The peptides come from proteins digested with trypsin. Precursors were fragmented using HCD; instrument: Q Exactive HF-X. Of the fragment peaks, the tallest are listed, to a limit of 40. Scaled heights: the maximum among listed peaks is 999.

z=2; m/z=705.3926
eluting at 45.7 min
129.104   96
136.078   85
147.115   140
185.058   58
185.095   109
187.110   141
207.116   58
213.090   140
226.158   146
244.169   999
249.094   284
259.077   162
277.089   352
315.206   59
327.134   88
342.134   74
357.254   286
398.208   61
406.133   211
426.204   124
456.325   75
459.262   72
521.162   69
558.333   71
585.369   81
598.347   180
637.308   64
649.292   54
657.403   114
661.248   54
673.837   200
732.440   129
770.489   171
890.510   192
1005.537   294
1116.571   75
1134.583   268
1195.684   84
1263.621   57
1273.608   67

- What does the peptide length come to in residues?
  A total of 14 residues.

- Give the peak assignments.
  y1-H2O	129.10
y1	147.12
a2	187.11
y3	315.21
y5	459.26
y6	558.33
y12++	598.35
y7	657.40
y8	770.49
y12	1195.68

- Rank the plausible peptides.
  DVPDNVIVVGSPAK [very likely]

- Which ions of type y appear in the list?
  y1, y3, y5, y6, y7, y8 and y12.

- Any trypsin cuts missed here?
  None were missed.